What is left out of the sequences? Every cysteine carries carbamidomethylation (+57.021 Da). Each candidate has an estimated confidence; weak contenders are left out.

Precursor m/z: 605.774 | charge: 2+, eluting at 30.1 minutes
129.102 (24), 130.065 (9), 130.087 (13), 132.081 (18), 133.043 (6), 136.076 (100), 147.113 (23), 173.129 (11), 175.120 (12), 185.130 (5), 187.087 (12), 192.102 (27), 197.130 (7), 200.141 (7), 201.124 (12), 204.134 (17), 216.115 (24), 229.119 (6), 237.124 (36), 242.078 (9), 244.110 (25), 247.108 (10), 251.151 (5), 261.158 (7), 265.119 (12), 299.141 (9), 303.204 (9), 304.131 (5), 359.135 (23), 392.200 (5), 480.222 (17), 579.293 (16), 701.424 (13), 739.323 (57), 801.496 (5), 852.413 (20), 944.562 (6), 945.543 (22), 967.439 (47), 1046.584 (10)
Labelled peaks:
175.120,y(1) +R
480.222,y(4) +SSM
579.293,y(5) +V
739.323,y(6) +C
852.413,y(7) +I
967.439,y(8) +D
244.110,b(2) +GW
359.135,b(3) +D
216.115,a(2)
133.043,immonium C(cam)
Best hit: GWDICVSSMR (confidence 0.99)
Modified residues: only the fixed ones | Formula: C50H79N15O16S2 | Measured neutral mass: 1209.533 Da | Order taken from the database: G1-W2, S7-M9

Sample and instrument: Biotin labelling (50 µM); streptavidin bead enrichment; SP3 tryptic digestion; nanoLC on HSS-T3 C18 with a 40-min gradient; Orbitrap Exploris 480 positive-mode DDA Top10; label-free quantification in MaxQuant; three technical replicates. Experimental condition: organism: Plasmodium falciparum; strain: NF54; extract: streptavidin pull-down of biotinylated proteins; method: nanoLC-MS/MS Orbitrap Exploris 480 DDA positive mode. The peptides result from digestion with trypsin. The spectra were recorded with HCD fragmentation.